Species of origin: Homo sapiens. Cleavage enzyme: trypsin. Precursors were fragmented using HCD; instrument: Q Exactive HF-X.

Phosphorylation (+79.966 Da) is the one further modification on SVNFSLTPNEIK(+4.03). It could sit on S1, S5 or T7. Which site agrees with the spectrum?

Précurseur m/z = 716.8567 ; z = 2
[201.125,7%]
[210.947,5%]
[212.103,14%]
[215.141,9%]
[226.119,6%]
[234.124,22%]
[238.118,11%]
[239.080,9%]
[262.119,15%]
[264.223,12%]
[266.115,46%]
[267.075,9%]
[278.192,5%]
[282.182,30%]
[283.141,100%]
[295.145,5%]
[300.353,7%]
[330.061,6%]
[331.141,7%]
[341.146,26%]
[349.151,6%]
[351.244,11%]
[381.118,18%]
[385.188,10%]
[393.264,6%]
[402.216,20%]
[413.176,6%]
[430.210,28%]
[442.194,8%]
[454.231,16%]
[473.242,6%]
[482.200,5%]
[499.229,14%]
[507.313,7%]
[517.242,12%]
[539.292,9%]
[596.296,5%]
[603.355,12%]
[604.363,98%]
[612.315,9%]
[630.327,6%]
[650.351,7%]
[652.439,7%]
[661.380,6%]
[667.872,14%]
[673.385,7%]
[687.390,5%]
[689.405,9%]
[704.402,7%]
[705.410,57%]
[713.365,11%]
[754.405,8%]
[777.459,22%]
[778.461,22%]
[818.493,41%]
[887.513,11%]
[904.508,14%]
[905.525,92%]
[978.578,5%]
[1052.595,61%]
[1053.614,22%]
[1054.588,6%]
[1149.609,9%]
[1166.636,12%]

Position of the modification: S1. Written out: S(+79.97)VNFSLTPNEIK(+4.03). A fit to b3 at 381.118, y8 at 905.525 and y9 at 1052.595 is obtained with S1 and not with S5. Placement on S1 fits y6 at 705.410, y8 at 905.525 and y9 at 1052.595; placement on T7 does not.

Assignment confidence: high
Assigned peaks: 264.223 (y2), 393.264 (y3), 507.313 (y4), 604.363 (y5), 705.410 (y6), 818.493 (y7), 905.525 (y8), 1052.595 (y9), 1166.636 (y10), 267.075 (b2), 381.118 (b3), 887.513 (y8-H2O), 1149.609 (y10-NH3), 283.141 (b3-H3PO4), 430.210 (b4-H3PO4), 517.242 (b5-H3PO4), 630.327 (b6-H3PO4), 239.080 (a2), 667.872 (precursor-H3PO4(2+)), 201.125 (int. SL), 212.103 (int. PN), 215.141 (int. LT), 234.124 (int. NF-CO), 262.119 (int. NF), 331.141 (int. NFS-H2O), 341.146 (int. PNE), 349.151 (int. NFS), 442.194 (int. TPNE), 454.231 (int. PNEI)